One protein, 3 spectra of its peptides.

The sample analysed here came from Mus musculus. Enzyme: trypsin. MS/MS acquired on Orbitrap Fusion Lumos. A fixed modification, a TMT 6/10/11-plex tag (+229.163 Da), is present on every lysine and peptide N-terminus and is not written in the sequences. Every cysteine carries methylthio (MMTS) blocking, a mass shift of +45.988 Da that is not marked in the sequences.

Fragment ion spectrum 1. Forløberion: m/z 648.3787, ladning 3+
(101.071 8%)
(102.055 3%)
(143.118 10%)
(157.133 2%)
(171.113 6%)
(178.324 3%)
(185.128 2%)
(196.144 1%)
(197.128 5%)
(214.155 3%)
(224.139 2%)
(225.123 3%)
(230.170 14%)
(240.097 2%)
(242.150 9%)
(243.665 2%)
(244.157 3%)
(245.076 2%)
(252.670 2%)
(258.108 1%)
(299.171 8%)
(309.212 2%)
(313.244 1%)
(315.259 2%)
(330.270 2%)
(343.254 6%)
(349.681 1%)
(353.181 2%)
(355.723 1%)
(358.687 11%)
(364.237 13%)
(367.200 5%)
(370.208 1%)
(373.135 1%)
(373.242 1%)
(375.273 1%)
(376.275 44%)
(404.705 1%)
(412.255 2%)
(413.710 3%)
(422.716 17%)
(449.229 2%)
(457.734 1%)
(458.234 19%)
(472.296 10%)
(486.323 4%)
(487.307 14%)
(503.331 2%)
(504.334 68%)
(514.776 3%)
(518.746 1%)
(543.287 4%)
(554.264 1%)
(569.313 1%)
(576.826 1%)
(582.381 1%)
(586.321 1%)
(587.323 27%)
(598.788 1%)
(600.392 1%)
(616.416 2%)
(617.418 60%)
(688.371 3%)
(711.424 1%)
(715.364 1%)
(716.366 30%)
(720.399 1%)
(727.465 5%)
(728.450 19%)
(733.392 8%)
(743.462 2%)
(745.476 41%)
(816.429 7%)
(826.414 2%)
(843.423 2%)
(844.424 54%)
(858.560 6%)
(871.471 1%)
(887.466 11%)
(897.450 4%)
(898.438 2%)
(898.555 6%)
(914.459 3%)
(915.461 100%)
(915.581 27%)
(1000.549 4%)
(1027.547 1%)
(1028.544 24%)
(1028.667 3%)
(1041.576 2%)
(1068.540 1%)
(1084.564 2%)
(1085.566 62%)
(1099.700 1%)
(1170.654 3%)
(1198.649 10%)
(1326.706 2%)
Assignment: IEDEQAIGIQLQK
Probability correct: 99%
Other possibilities: none close
Matched peaks: 101.071 imm(Q), 102.055 imm(E), 143.118 IG-CO internal, 157.133 AI-CO internal, 171.113 IG internal, 185.128 AI internal, 214.155 IQ-CO internal, 230.170 whole tag, 240.097 EQ-H2O internal, 242.150 IQ internal, 244.157 y2-NH3²⁺, 245.076 ED internal, 252.670 y2²⁺, 258.108 EQ internal, 299.171 GIQ internal, 309.212 y3²⁺, 315.259 a1, 343.254 b1, 370.208 QLQ internal, 373.135 DEQ internal, 373.242 y4²⁺, 376.275 y1, 412.255 IGIQ internal, 472.296 b2, 486.323 y2-H2O, 487.307 y2-NH3, 504.334 y2, 569.313 b3-H2O, 587.323 b3, 600.392 y3-NH3, 617.418 y3, 688.371 a4, 716.366 b4, 727.465 y4-H2O, 728.450 y4-NH3, 745.476 y4, 816.429 a5, 826.414 b5-H2O, 844.424 b5, 858.560 y5, 887.466 a6, 897.450 b6-H2O, 898.438 b6-NH3, 898.555 y6-NH3, 915.461 b6, 915.581 y6, 1000.549 a7, 1028.544 b7, 1028.667 y7, 1068.540 b8-NH3, 1085.566 b8, 1099.700 y8, 1170.654 a9, 1198.649 b9, 1326.706 b10

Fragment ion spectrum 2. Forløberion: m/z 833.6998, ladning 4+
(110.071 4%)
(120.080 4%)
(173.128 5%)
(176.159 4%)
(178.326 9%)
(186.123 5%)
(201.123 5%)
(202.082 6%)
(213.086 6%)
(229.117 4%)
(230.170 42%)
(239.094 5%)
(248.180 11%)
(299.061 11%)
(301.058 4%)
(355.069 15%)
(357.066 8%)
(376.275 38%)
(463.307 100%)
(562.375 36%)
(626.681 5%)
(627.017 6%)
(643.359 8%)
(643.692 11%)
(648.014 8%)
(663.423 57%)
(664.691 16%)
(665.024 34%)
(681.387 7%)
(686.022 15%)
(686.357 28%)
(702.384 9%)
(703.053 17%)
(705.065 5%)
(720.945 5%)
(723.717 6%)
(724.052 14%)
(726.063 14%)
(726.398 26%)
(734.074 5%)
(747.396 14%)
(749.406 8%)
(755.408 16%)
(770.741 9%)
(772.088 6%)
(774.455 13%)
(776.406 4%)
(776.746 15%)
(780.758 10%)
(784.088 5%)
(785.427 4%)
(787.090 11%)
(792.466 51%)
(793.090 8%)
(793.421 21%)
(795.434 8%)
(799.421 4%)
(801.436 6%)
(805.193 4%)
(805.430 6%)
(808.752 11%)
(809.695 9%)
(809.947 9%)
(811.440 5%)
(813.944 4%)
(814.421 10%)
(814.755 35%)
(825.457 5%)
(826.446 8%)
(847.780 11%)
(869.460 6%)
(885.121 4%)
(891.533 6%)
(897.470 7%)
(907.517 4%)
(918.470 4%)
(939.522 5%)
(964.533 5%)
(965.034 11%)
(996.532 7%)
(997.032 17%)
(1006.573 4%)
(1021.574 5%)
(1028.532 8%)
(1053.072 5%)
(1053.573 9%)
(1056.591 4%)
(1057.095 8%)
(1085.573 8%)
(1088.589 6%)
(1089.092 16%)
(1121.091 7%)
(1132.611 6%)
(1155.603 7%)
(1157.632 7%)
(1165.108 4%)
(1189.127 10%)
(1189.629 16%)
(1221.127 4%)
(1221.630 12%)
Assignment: EKSEM[Oxidation]KM[Oxidation]EIDDLASNVETVSK
Probability correct: 99%
Other possibilities: none close
Matched peaks: 230.170 whole tag, 376.275 y1, 463.307 y2, 562.375 y3, 663.423 y4, 686.022 b11³⁺, 686.357 b11³⁺ M+1, 723.717 b12³⁺, 724.052 b12³⁺ M+1, 747.396 b13³⁺, 774.455 y5-H2O, 776.406 b14³⁺, 792.466 y5, 801.436 y13-H2O²⁺, 814.421 b15³⁺, 891.533 y6, 1028.532 b11²⁺, 1155.603 b14-NH3²⁺, 1221.127 b15²⁺, 1221.630 b15²⁺ M+1

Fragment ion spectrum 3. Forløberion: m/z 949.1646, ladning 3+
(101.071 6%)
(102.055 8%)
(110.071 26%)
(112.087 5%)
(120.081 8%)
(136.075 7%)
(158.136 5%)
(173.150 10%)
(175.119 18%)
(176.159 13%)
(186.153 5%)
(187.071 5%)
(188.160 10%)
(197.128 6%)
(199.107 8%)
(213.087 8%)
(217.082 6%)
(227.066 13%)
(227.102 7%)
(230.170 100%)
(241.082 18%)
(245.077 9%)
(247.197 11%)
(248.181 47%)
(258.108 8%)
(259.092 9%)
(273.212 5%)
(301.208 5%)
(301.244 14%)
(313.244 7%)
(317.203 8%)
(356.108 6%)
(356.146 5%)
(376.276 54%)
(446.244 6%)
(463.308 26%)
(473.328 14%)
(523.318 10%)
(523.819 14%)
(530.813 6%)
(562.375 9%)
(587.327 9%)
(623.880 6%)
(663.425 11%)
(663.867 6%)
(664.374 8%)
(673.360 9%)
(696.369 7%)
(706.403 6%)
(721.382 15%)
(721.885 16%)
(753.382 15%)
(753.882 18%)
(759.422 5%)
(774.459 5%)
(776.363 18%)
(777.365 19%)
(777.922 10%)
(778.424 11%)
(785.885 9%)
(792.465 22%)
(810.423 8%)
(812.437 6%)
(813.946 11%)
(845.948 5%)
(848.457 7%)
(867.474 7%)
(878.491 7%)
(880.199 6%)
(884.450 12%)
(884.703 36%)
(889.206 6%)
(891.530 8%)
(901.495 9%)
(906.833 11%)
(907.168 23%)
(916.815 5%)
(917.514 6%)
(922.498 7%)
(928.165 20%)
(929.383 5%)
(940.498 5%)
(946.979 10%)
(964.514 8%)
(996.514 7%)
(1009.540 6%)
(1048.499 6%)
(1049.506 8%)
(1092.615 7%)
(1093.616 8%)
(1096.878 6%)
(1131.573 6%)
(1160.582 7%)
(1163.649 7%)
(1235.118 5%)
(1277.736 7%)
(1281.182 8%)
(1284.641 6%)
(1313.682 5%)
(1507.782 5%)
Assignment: SEM[Oxidation]KM[Oxidation]EIDDLASNVETVSK
Probability correct: 99%
Other possibilities: none close
Matched peaks: 102.055 imm(E), 230.170 whole tag, 317.203 b1, 376.276 y1, 446.244 b2, 463.308 y2, 562.375 y3, 663.425 y4, 753.882 y12²⁺, 774.459 y5-H2O, 776.363 b9-H2O²⁺, 792.465 y5, 810.423 y13²⁺, 891.530 y6, 1092.615 y8, 1093.616 y8 M+1, 1163.649 y9

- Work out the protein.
  Myosin-2 (Myh2, G3UW82).